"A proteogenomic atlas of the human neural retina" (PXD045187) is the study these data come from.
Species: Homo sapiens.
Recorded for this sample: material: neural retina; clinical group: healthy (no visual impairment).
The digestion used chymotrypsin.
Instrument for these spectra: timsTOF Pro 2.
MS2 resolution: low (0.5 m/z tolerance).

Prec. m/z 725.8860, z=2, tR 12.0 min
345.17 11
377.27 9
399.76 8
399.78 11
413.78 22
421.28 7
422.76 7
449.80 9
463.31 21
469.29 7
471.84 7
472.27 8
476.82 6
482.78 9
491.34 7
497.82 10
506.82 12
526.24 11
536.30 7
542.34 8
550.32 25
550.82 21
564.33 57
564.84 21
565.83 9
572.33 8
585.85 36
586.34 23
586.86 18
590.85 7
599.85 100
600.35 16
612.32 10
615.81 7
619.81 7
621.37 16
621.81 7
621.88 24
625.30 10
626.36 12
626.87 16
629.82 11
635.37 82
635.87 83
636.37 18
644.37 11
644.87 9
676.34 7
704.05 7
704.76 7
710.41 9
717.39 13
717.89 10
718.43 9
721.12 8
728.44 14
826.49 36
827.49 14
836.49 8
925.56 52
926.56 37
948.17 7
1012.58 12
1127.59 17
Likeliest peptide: VRKNTQVVSDAAY, probability 99%
Modifications: none; Molecular formula: C62H103N19O21; Calculated mass: 1449.7576 Da; Bond coverage: 7 of 12; From protein: Nebulette (NEBL, O76041); Cleavage: one end was not made by the enzyme
Fragment ions: 599.85 (b(11)++), 635.37 (b(12)++), 564.33 (b(10)++), 925.56 (b(8)+), 926.56 (b(8)+ M+1), 826.49 (b(7)+), 1127.59 (b(10)+), 827.49 (b(7)+ M+1), 1012.58 (b(9)+), 526.24 (y(5)+), 625.30 (y(6)+), 710.41 (b(6)-NH3+), 421.28 (y(4)-H2O+), 676.34 (y(12)++)